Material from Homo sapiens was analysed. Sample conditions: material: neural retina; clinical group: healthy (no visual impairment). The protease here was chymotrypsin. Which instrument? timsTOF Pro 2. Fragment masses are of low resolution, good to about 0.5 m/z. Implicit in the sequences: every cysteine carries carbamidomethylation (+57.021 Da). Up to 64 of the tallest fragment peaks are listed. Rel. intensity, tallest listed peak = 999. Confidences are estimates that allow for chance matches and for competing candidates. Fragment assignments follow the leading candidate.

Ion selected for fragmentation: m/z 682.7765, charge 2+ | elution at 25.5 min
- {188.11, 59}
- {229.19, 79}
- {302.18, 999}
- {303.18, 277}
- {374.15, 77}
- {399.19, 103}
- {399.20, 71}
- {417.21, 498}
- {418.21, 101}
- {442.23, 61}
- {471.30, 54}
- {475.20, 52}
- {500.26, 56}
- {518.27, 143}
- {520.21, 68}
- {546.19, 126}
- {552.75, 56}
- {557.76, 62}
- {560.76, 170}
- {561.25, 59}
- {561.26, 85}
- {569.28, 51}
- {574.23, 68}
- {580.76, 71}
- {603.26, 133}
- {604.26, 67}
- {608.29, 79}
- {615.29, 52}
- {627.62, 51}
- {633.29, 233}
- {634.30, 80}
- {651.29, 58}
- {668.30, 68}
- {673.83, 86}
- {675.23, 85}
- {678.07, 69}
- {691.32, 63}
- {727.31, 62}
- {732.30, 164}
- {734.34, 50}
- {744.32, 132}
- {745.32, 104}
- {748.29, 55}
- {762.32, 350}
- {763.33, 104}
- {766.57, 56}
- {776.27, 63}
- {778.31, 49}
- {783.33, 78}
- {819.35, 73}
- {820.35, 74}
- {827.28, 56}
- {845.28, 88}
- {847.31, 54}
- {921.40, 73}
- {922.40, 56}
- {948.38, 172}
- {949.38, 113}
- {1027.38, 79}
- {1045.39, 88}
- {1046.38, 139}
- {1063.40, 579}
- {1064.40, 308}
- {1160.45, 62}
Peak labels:
- 302.18: y2 +PW
- 417.21: y3 +D
- 546.19: y4 +E
- 603.26: y5 +G
- 732.30: y6 +E
- 847.31: y7 +D
- 518.27: b5
- 633.29: b6 +D
- 762.32: b7 +E
- 819.35: b8 +G
- 948.38: b9 +E
- 1063.40: b10 +D
- 1160.45: b11 +P
- 188.11: y1-NH3
- 399.19: y3-H2O
- 500.26: b5-H2O
- 615.29: b6-H2O
- 744.32: b7-H2O
- 1045.39: b10-H2O
- 734.34: a7
- 673.83: parent-H2O^2
- 418.21: y3 13C
- 604.26: y5 13C
- 634.30: b6 13C
- 763.33: b7 13C
- 949.38: b9 13C
- 1064.40: b10 13C
Candidate: LSSTEDEGEDPW (high, 99%)
Mods: none; Precursor error: -2.3 ppm; Protein match: Retinoschisin (RS1, O15537); Protein positions: 22-33; Precursor neutral mass: 1363.538 Da; Stretches of unproven order: L1-E5